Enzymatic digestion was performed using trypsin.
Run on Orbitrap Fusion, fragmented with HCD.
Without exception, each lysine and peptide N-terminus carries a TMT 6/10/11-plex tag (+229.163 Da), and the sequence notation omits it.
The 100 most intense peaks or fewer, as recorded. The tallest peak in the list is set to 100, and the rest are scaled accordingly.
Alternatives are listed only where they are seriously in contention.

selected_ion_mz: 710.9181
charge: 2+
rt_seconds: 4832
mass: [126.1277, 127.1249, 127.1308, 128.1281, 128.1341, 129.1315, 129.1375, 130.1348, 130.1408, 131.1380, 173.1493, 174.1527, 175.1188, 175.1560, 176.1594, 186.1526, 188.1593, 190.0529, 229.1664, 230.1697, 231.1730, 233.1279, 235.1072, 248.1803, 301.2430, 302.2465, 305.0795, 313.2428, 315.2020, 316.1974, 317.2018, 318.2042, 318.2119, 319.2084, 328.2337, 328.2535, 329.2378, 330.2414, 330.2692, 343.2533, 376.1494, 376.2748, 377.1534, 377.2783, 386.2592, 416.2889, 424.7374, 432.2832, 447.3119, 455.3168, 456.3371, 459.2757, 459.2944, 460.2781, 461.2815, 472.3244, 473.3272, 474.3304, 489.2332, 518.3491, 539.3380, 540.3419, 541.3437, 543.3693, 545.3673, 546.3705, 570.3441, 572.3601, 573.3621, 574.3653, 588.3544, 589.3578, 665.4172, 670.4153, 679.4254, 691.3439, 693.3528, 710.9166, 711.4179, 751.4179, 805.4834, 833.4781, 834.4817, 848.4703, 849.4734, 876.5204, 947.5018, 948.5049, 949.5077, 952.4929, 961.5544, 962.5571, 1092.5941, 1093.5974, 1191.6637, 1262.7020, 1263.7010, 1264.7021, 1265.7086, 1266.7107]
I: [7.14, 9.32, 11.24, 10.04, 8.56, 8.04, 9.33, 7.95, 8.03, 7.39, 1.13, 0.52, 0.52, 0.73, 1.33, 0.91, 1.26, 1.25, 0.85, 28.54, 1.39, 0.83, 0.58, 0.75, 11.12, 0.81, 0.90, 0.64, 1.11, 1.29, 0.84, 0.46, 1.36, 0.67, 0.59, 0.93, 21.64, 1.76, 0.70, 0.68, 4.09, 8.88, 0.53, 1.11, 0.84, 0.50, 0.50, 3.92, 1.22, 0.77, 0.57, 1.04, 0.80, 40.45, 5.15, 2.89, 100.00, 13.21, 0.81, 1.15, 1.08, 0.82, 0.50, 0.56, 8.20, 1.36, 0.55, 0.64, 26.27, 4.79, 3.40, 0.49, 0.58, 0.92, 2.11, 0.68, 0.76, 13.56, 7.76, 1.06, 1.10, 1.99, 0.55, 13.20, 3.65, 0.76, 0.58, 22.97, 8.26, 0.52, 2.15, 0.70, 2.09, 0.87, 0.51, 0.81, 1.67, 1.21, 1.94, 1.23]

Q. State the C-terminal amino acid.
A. K, that is, lysine.

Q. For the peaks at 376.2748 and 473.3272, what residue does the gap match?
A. The gap is 97.0524, which matches proline (P), residue mass 97.0528.

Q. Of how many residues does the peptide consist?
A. 8 amino acid residues.

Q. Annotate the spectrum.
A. 126.1277 [tag reporter] | 127.1249 [tag reporter] | 127.1308 [tag reporter] | 128.1281 [tag reporter] | 128.1341 [tag reporter] | 129.1315 [tag reporter] | 129.1375 [tag reporter] | 130.1348 [tag reporter] | 130.1408 [tag reporter] | 131.1380 [tag reporter] | 230.1697 [whole tag] | 231.1730 [whole tag isotope] | 301.2430 [a_1] | 302.2465 [a_1 isotope] | 329.2378 [b_1] | 330.2414 [b_1 isotope] | 376.1494 [int. PYD] | 376.2748 [y_1] | 377.1534 [int. PYD isotope] | 377.2783 [y_1 isotope] | 424.7374 [y_5++] | 432.2832 [a_2] | 455.3168 [y_2-H2O] | 460.2781 [b_2] | 461.2815 [b_2 isotope] | 473.3272 [y_2] | 474.3304 [y_2 isotope] | 489.2332 [int. LPYD] | 545.3673 [a_3] | 546.3705 [a_3 isotope] | 570.3441 [y_3-H2O] | 573.3621 [b_3] | 574.3653 [b_3 isotope] | 588.3544 [y_3] | 589.3578 [y_3 isotope] | 670.4153 [b_4] | 710.9166 [p++] | 711.4179 [p++ isotope] | 751.4179 [y_4] | 805.4834 [a_5] | 833.4781 [b_5] | 834.4817 [b_5 isotope] | 848.4703 [y_5] | 849.4734 [y_5 isotope] | 948.5049 [b_6] | 949.5077 [b_6 isotope] | 961.5544 [y_6] | 962.5571 [y_6 isotope] | 1092.5941 [y_7] | 1093.5974 [y_7 isotope]

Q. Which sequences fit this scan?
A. {"VMLPYDPK": "99%"}

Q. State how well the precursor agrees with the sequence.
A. m/z calculated: 710.9174. Resulting error: +1.1 ppm.

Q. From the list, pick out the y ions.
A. y1, y2, y3, y4, y5, y6 and y7.